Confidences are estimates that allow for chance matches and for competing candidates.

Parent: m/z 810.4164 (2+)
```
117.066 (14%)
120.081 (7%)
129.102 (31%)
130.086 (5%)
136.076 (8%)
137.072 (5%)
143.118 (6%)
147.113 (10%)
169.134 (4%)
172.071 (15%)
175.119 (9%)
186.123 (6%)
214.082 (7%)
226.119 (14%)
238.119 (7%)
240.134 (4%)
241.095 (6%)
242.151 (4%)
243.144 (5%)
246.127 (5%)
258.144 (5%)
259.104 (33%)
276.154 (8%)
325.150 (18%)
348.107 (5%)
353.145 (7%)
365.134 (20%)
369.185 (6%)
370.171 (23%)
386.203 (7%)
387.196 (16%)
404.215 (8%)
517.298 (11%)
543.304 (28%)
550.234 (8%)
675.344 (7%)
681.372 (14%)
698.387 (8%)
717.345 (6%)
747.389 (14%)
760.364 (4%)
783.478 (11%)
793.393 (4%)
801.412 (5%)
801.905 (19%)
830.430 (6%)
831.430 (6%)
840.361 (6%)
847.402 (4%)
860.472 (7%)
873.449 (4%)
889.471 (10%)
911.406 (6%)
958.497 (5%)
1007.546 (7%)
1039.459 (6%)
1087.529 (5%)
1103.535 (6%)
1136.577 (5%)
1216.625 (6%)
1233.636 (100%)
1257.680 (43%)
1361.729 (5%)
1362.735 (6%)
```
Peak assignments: y1 147.11, y2 276.15, y3 404.22, y4 517.30, y6 747.39, y7 860.47, y8 1007.55, y9 1136.58, y10 1233.64, y11 1361.73, y11 2+ 681.37, b2 259.10, b3 387.20, b6 760.36, b7 873.45, b9 1103.54, b10 1216.63, y1-H2O 129.10, y1-NH3 130.09, y2-H2O 258.14, y3-H2O 386.20, b2-H2O 241.10, b3-H2O 369.19, b3-NH3 370.17, a1 117.07, precursor-H2O 2+ 801.41, precursor-NH3 2+ 801.91, internal IQ 242.15, internal NK 243.14, internal PEFITE 717.35, F immonium 120.08, y11 isotope 1362.74
Best hit: [+57.0215]-SNKPEFITEIQEK
Confidence: 65%
Not ruled out: anything else, probability 35%
Precursor neutral mass: 1618.818 Da

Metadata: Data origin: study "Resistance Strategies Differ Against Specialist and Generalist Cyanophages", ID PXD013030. Conditions of this sample: organism: Synechococcus; treatment: cyanophage infection. Proteins were digested with trypsin. How were the spectra acquired? On Q Exactive, using HCD.